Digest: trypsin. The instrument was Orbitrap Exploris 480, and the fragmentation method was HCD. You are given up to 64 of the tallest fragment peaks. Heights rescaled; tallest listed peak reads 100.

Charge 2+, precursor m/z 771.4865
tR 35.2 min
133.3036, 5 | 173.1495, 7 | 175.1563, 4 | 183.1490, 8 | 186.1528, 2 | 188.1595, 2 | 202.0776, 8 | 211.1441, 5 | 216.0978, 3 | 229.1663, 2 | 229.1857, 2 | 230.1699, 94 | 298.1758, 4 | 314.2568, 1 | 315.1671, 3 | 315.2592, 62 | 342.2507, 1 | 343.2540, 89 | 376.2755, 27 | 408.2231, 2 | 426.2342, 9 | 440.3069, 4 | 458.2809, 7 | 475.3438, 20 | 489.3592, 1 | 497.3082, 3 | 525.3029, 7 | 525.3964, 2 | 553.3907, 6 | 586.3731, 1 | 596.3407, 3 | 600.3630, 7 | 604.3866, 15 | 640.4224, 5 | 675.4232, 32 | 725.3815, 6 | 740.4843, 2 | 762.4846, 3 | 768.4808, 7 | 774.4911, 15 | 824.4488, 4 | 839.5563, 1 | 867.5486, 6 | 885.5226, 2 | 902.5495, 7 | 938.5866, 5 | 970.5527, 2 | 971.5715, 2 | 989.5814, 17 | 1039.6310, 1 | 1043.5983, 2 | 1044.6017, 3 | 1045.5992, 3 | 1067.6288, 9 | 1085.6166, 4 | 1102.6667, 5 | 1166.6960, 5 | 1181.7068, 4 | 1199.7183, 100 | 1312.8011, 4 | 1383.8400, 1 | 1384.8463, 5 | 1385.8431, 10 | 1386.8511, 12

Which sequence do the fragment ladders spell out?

Precursor m/z 771.4865, charge 2+, neutral mass 1540.958 Da.

y ions, from the C-terminus, starting at water plus a proton (19.018):
y1 376.2755: +357.2577 = K(+229.16)
y2 475.3438: +99.0683 = V
y3 604.3866: +129.0428 = E
y4 675.4232: +71.0366 = A
y5 774.4911: +99.0679 = V
y6 902.5495: +128.0584 = Q
y7 989.5814: +87.0319 = S
y8 1102.6667: +113.0853 = L/I
y9 1199.7183: +97.0516 = P
Step from the last y ion to MH+: 342.25 = L/I with the terminal +229.16

Take a proton (1.007) as the start and read the b series from the N-terminus:
b1 343.2540: +342.2467 = L/I with the terminal +229.16
b2 440.3069: +97.0529 = P
b3 553.3907: +113.0838 = L/I
b4 640.4224: +87.0317 = S
b5 768.4808: +128.0584 = Q
b6 867.5486: +99.0678 = V
b7 938.5866: +71.0380 = A
b8 1067.6288: +129.0422 = E
b9 1166.6960: +99.0672 = V
Last b -> MH+ - H2O (whole peptide): 357.26 = K(+229.16)

[+229.1629]-IPLSQVAEVK[+229.1629], calculated mass 1540.959 Da, is the peptide that was matched. The ladders do not distinguish L from I.

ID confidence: 99%
Ion assignments: 183.1490: int. PL-CO, 211.1441: int. PL, 216.0978: int. SQ, 230.1699: whole tag, 298.1758: int. PLS, 315.1671: int. SQV, 315.2592: a1, 343.2540: b1, 376.2755: y1, 426.2342: int. PLSQ, 440.3069: b2, 475.3438: y2, 525.3029: int. PLSQV, 525.3964: a3, 553.3907: b3, 586.3731: y3-H2O, 596.3407: int. PLSQVA, 600.3630: y9(2+), 604.3866: y3, 640.4224: b4, 675.4232: y4, 740.4843: a5, 762.4846: p-H2O(2+), 768.4808: b5, 774.4911: y5, 839.5563: a6, 867.5486: b6, 885.5226: y6-NH3, 902.5495: y6, 938.5866: b7, 971.5715: y7-H2O, 989.5814: y7, 1039.6310: a8, 1067.6288: b8, 1102.6667: y8, 1166.6960: b9, 1181.7068: y9-H2O, 1199.7183: y9